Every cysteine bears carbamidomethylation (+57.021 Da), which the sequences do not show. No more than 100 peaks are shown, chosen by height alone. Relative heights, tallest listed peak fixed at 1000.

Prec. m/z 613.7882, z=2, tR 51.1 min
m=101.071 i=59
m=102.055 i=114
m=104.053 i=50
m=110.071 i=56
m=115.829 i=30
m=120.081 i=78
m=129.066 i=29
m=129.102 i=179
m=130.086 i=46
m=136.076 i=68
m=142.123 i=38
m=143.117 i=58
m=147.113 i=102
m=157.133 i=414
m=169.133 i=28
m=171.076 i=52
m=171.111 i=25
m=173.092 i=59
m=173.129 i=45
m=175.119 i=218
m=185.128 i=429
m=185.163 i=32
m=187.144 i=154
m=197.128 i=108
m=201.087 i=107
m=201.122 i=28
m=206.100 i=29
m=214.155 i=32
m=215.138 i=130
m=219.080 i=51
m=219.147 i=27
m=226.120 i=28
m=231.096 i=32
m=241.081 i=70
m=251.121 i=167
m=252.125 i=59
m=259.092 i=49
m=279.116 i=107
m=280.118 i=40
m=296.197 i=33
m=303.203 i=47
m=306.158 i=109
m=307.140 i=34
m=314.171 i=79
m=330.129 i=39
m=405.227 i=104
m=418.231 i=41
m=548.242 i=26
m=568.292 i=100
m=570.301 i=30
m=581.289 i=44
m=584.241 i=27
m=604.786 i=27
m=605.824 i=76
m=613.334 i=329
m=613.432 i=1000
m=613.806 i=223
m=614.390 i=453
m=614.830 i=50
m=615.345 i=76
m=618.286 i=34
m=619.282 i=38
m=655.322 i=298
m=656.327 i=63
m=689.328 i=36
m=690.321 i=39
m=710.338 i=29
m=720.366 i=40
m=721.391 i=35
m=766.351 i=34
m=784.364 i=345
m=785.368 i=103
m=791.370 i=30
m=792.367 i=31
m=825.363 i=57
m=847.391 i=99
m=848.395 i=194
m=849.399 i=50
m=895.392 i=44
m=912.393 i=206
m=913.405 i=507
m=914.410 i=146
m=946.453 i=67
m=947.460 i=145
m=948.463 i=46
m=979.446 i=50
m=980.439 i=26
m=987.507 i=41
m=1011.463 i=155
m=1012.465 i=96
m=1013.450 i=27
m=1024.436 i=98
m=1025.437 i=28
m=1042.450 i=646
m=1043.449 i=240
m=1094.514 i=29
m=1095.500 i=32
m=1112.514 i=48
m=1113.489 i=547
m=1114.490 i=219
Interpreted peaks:
ion	m/z
immonium E	102.06
immonium M	104.05
immonium Y	136.08
a2	157.13
int. AE-CO	173.09
y1	175.12
b2	185.13
int. AE	201.09
int. EE-CO	231.10
int. EE-H2O	241.08
int. EE	259.09
y2	306.16
b3	314.17
int. AEE	330.13
y3	405.23
y9-H2O++	548.24
y4	568.29
p-H2O++	604.79
y5	655.32
y5 iso1	656.33
y6-H2O	766.35
y6	784.36
y6 iso1	785.37
y7-H2O	895.39
y7	913.41
y7 iso1	914.41
y8-H2O	1024.44
y8-H2O iso1	1025.44
y8	1042.45
y8 iso1	1043.45
y9	1113.49
y9 iso1	1114.49
Best candidate: IAEEESYVMR
ID confidence: near certain
Modified residues: none
Molecular formula: C52H83N13O19S
Mass error: -2.5 ppm
Intensity explained: 48%
Bonds covered: 9 of 9
Neutral mass: 1225.562 Da
Residues whose order the peaks leave open: none

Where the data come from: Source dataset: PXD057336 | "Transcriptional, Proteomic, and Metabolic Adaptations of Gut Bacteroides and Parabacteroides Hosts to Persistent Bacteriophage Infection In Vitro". Peptides were generated by digestion with trypsin. Precursors were fragmented using HCD; instrument: Orbitrap Exploris 480.